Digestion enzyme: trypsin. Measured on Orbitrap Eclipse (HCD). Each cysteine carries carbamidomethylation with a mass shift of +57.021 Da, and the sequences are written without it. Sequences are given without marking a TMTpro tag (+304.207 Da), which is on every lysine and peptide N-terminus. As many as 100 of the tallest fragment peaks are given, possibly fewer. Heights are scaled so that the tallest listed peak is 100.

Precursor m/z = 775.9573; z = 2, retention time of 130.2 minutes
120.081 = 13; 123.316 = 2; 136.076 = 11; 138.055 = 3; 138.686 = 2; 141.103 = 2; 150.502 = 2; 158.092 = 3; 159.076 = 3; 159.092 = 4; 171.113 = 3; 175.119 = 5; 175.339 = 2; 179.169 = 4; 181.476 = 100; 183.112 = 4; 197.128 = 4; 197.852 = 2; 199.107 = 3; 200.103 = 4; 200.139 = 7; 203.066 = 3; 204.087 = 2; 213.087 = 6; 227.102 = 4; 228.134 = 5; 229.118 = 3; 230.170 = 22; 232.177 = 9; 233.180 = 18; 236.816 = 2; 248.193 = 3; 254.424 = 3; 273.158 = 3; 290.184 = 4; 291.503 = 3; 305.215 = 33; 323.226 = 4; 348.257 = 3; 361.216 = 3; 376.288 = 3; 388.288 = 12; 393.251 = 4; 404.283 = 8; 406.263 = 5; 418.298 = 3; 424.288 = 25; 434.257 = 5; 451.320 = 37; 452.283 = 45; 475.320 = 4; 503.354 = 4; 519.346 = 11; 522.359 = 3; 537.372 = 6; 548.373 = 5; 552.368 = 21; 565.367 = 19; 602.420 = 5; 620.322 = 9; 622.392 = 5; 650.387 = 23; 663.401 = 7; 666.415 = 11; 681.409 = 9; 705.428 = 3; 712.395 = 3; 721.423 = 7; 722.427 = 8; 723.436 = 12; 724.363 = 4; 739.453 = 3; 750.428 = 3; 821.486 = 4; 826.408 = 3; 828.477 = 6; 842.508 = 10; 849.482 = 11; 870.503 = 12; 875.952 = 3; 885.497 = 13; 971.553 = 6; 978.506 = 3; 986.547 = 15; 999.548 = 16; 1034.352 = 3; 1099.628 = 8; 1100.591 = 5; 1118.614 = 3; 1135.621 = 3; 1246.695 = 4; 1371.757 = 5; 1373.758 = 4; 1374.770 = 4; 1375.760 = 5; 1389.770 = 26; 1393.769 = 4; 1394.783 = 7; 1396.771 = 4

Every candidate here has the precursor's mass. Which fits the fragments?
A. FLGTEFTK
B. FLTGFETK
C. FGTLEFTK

B

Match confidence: 99%
Explained peaks:
mz,ion
452.283,b1
451.320,y1
305.215,cleaved tag
424.288,a1
552.368,y2
565.367,b2
999.548,b6
986.547,y6
120.081,F immonium
885.497,y5
723.436,b4
870.503,b5
666.415,b3
842.508,a5
681.409,y3
1099.628,y7
663.401,y3-H2O
828.477,y4
537.372,a2
971.553,a6
1100.591,b7
705.428,b4-H2O